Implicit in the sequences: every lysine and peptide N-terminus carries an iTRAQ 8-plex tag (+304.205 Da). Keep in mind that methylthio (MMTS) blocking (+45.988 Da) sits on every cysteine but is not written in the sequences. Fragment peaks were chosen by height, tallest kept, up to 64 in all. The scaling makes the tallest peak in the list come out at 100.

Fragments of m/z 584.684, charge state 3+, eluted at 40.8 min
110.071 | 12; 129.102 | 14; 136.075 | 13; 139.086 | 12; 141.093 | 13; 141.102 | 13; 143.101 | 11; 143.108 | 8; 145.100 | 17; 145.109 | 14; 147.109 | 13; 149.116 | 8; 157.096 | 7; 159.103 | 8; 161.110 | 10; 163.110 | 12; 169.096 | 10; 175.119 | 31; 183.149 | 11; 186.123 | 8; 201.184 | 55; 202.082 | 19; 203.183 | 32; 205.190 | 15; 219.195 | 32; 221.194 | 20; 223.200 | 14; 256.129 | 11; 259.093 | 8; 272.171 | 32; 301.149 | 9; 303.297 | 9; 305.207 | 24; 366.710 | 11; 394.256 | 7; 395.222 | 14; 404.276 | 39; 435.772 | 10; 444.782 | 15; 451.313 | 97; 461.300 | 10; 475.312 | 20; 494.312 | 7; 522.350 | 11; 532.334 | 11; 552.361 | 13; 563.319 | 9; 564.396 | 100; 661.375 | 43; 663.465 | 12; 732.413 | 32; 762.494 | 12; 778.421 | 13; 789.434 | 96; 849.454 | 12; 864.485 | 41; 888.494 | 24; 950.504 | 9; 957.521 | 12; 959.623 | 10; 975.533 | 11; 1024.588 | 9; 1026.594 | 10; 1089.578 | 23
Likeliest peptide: VAGEAGVSNVLK
Match confidence: firm, 99%
Modifications: only the fixed ones | Calculated mass: 1751.0403 Da | Matched intensity: 47% | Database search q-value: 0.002 | Precursor neutral mass: 1751.030 Da | Cleavage: one end was not made by the enzyme | Residues the ladder does not order: none
Ions assigned: 129.102 [int(GV-CO)]; 157.096 [int(GV)]; 202.082 [int(SN)]; 301.149 [int(VSN)]; 305.207 [tag ion]; 404.276 [b1+]; 451.313 [y1+]; 475.312 [b2+]; 532.334 [b3+]; 564.396 [y2+]; 661.375 [b4+]; 663.465 [y3+]; 732.413 [b5+]; 789.434 [b6+]; 888.494 [b7+]; 957.521 [b8-H2O+]; 975.533 [b8+]; 1089.578 [b9+]

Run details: The specimen is from Triticum aestivum. Recorded for this sample: strain: near-isogenic line pair qDSI.4B.1-8; material: flag leaf; time: 7 days after anthesis; fraction: 8. The enzyme used for digestion was trypsin. Recorded on Q Exactive HF.